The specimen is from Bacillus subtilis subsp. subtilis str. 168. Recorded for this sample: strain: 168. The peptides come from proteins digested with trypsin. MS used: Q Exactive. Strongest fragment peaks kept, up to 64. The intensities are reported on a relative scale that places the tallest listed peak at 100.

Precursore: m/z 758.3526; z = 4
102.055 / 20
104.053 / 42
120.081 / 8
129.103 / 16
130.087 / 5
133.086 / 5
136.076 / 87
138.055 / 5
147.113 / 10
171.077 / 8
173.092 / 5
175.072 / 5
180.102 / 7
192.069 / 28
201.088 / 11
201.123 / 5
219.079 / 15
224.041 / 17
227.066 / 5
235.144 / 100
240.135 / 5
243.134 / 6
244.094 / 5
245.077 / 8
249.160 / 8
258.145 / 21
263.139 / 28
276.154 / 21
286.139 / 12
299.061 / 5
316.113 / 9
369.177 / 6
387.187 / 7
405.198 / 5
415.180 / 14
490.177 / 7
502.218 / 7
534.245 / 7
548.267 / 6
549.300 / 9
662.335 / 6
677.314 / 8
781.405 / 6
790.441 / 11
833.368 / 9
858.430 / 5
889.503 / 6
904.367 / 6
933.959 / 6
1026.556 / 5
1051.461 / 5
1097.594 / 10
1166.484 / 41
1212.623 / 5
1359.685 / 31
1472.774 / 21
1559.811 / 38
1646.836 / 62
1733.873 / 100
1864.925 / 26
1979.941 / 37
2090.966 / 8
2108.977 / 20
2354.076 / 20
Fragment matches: immonium E (102.055) | immonium M (104.053) | immonium F (120.081) | y1-H2O (129.103) | y1-NH3 (130.087) | immonium Y (136.076) | y1 (147.113) | int(AE-CO) (173.092) | int(SS) (175.072) | int(AE) (201.088) | int(SL) (201.123) | int(MS) (219.079) | int(ED-H2O) (227.066) | a2 (235.144) | int(LE) (243.134) | int(ED) (245.077) | y2-H2O (258.145) | b2 (263.139) | y2 (276.154) | int(N(deam)GL) (286.139) | int(AED) (316.113) | y3-H2O (387.187) | y3 (405.198) | int(N(deam)GLE) (415.180) | y4 (534.245) | b5 (548.267) | y9²⁺ (549.300) | y5 (662.335) | b6 (677.314) | b8-H2O (833.368) | y15-H2O²⁺ (858.430) | y7 (889.503) | y8 (1026.556) | b10 (1051.461) | y9 (1097.594) | b11 (1166.484) | y10 (1212.623) | y11 (1359.685) | y12 (1472.774) | y13 (1559.811) | y14 (1646.836) | y15 (1733.873) | y16 (1864.925) | y17 (1979.941) | y18-H2O (2090.966) | y18 (2108.977) | y21 (2354.076)
Likeliest peptide: YVN(deam)GLESSAEDMSSSLFDAHVKKEEEK, 95%
Mods: deamidation on N3
Error: +0.0 ppm
Backbone bonds with an ion: 20 of 26
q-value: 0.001
Source protein: Succinate dehydrogenase flavoprotein subunit (sdhA, P08065)
Species: Bacillus subtilis
Measured neutral mass: 3029.381 Da
Order not fixed by the main ion series: Y1-V2, N3-L5, S7-A9, V21-K22